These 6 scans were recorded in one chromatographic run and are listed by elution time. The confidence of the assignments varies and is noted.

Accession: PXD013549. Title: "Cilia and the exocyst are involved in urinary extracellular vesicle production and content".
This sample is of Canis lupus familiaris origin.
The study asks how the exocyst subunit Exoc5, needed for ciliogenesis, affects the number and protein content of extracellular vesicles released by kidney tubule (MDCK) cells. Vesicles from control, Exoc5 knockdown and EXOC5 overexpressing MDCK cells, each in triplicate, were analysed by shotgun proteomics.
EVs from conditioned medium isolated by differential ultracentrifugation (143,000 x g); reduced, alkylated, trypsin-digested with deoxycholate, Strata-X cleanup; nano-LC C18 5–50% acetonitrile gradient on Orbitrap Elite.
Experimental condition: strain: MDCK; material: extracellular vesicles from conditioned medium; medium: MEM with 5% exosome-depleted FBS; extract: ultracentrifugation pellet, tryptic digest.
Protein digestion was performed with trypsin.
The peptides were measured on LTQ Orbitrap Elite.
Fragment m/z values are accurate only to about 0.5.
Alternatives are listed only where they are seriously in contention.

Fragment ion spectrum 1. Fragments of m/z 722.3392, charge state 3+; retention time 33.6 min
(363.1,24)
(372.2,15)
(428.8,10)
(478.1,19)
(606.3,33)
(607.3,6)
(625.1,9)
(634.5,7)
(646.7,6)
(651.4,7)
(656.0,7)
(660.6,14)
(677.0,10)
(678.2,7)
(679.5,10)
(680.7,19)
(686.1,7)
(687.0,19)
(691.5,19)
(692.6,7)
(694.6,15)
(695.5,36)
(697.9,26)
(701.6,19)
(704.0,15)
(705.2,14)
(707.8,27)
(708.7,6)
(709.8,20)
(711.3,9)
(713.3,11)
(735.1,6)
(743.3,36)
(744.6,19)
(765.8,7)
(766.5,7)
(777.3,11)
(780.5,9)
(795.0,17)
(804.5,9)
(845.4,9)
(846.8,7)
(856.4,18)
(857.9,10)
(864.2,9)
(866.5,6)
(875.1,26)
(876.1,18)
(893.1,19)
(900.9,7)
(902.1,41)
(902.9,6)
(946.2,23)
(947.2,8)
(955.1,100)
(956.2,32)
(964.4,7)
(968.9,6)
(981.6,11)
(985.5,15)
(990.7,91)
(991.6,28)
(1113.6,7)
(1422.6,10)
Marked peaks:
y3 363.1
y4 478.1
y5 606.3
y6 743.3
y7 856.4
y8 985.5
y9 1113.6
y11^2+ 651.4
y13^2+ 744.6
y14^2+ 795.0
y15^2+ 875.1
y16^2+ 955.1
y17^2+ 990.7
b5 678.2
b6 777.3
b7 864.2
b12 1422.6
b13^2+ 780.5
b15^2+ 902.1
y17-H2O^2+ 981.6
b15-H2O^2+ 893.1
y6^2+ or y9^3+ 372.2
y7^2+ or y11-H2O^3+ 428.8
y5 M+1 607.3
ID: (cam)-KAC(cam)C(cam)TVSTSQELHKDTSR (confidence 65%); K(cam)AC(cam)C(cam)TVSTSQELHKDTSR (confidence 25%)
Too few site-determining ions to place the modification firmly.

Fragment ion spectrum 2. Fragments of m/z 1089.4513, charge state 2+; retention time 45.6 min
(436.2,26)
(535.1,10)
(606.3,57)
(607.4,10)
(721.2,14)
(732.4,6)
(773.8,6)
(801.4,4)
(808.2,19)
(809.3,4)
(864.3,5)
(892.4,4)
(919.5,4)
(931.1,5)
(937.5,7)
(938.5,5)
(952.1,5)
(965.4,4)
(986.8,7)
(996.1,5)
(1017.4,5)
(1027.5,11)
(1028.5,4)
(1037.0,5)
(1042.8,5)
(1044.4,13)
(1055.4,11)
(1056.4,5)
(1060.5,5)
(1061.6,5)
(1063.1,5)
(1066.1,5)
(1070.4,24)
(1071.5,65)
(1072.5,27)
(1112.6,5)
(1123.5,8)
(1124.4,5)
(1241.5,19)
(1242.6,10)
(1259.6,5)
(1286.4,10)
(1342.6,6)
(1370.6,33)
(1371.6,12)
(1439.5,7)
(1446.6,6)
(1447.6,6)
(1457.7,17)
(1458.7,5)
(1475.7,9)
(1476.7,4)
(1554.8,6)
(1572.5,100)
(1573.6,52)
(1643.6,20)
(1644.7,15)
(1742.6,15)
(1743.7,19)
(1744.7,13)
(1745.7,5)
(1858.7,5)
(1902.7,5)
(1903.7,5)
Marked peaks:
y3 436.2
y4 535.1
y5 606.3
y6 721.2
y7 808.2
y8 937.5
y10 1123.5
y11 1286.4
y12 1446.6
y16 1858.7
b6 732.4
b7 892.4
b8 1055.4
b9 1112.6
b10 1241.5
b11 1370.6
b12 1457.7
b13 1572.5
b14 1643.6
b15 1742.6
b16 1902.7
y8-H2O 919.5
b12-H2O 1439.5
a7 864.3
a8 1027.5
y5 M+1 607.4
y7 M+1 809.3
b8 M+1 1056.4
y10 M+1 1124.4
b10 M+1 1242.6
b11 M+1 1371.6
y12 M+1 1447.6
b12 M+1 1458.7
b13 M+1 1573.6
b14 M+1 1644.7
b15 M+1 1743.7
b16 M+1 1903.7
ID: YRNPSNC(cam)YGEESN(deam)AVC(cam)EK (confidence 99%)

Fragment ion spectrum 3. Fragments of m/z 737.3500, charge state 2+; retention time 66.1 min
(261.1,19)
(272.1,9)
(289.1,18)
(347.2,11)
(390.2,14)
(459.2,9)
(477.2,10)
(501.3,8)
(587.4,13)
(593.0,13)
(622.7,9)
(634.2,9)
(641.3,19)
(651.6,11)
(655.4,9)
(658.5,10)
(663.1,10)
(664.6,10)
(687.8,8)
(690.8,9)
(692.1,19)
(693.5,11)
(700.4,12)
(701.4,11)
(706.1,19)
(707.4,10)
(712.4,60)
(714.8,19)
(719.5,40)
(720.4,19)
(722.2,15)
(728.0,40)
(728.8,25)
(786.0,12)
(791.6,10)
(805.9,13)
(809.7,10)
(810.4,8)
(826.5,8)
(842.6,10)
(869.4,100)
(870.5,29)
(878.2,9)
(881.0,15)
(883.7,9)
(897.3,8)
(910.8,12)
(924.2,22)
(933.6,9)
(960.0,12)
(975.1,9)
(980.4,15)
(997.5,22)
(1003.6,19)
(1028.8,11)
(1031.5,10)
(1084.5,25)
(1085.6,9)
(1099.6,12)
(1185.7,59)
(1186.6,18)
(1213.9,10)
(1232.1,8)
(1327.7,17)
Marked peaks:
y3 347.2
y5 641.3
y7 869.4
y8 997.5
y9 1084.5
y10 1185.7
b2 289.1
b3 390.2
b4 477.2
b8 980.4
b11 1327.7
b4-H2O 459.2
a2 261.1
a9 1099.6
precursor-H2O^2+ 728.0
y7 M+1 870.5
y9 M+1 1085.6
y10 M+1 1186.6
ID: (cam)-C(cam)ATSKPMFFAEK (confidence 70%)

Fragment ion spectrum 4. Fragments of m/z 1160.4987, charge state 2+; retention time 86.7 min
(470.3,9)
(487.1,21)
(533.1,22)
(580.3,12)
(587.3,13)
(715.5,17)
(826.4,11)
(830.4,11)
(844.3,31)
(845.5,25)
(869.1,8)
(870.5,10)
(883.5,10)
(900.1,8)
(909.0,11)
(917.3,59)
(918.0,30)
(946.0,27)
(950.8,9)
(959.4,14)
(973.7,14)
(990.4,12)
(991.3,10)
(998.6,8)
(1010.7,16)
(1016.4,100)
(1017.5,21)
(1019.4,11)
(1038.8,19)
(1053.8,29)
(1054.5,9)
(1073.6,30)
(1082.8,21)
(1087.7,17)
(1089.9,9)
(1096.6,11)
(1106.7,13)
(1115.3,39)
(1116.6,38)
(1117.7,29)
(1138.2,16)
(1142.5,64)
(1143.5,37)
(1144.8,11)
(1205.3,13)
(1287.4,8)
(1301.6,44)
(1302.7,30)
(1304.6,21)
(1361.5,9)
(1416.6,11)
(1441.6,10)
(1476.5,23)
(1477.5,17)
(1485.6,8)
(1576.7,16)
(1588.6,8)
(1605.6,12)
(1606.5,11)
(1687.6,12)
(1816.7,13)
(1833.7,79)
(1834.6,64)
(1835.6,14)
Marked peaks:
y5 587.3
y8 844.3
y9 959.4
y10 1016.4
y11 1115.3
y12 1301.6
y13 1416.6
y14 1576.7
y15^2+ 869.1
y16 1833.7
y16^2+ 917.3
y19^2+ 1053.8
b5 487.1
b9 1019.4
b10 1205.3
b11 1304.6
b12 1361.5
b13 1476.5
b14 1605.6
y8-H2O 826.4
y16-NH3 1816.7
y10 M+1 1017.5
y12 M+1 1302.7
b13 M+1 1477.5
b14 M+1 1606.5
y16 M+1 1834.6
ID: (cam)-VGSGEPC(cam)C(cam)DWVGDEGAGHFVK (confidence 60%); VGSGE(cam)PC(cam)C(cam)DWVGDEGAGHFVK (confidence 5%)
Too few site-determining ions to place the modification firmly.

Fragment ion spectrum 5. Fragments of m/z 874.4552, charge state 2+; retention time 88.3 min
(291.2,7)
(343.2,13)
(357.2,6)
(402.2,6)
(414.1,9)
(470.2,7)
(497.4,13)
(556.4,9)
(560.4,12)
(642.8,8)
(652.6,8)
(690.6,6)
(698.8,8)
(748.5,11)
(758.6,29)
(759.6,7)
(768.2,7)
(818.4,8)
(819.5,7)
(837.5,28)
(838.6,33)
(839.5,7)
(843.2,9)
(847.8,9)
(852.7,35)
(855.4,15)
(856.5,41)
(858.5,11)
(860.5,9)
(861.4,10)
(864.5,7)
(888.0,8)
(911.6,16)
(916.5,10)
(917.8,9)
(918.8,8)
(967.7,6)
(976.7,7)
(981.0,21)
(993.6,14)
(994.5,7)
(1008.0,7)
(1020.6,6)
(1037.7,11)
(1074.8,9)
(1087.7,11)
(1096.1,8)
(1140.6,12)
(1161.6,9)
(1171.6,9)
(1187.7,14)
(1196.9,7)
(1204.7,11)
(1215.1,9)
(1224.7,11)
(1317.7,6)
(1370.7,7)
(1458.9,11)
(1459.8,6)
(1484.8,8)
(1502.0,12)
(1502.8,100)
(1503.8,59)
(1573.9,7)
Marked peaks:
y7 837.5
y8 993.6
y8^2+ 497.4
b8 911.6
b11 1224.7
b13 1502.8
b14 1573.9
y10-NH3 1204.7
y11-NH3 1317.7
b12-NH3 1370.7
b13-H2O 1484.8
b3 or y3-H2O 343.2
y8 M+1 994.5
b13 M+1 1503.8
ID: (cam)-TALALLDRPSEYDAR (confidence 65%)

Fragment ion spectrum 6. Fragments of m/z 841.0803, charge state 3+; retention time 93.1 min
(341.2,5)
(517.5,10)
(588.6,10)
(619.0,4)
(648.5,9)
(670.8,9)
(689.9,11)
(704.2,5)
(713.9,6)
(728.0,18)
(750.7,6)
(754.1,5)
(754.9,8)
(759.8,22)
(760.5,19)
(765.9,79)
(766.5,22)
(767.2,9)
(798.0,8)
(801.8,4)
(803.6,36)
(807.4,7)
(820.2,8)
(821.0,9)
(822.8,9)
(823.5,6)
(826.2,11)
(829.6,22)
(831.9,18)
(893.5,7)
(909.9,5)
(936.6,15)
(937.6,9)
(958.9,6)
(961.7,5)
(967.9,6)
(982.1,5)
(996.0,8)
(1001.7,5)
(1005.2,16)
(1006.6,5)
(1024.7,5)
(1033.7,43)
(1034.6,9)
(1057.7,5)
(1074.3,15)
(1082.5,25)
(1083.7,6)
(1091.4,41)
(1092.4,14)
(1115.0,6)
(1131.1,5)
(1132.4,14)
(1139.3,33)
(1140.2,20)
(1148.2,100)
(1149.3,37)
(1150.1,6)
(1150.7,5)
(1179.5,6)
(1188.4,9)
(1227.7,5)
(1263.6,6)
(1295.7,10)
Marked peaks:
y5 588.6
y9 1033.7
y9^2+ 517.5
y11 1295.7
y11^2+ 648.5
y16^2+ 936.6
y17^2+ 1005.2
y17^3+ 670.8
y19^2+ 1091.4
y19^3+ 728.0
y20^2+ 1148.2
y20^3+ 765.9
y21^3+ 803.6
b16^2+ 909.9
b17^2+ 967.9
b20^3+ 754.9
b21^2+ 1188.4
y18-H2O^2+ 1024.7
y20-H2O^2+ 1139.3
y9 M+1 1034.6
ID: IINN(deam)GHSFNVEFDDSQDKTVLK (confidence 35%); IINNGHSFNVEFDDSQ(deam)DKTVLK (confidence 30%); IINNGHSFN(deam)VEFDDSQDKTVLK (confidence 15%)
Too few site-determining ions to place the modification firmly.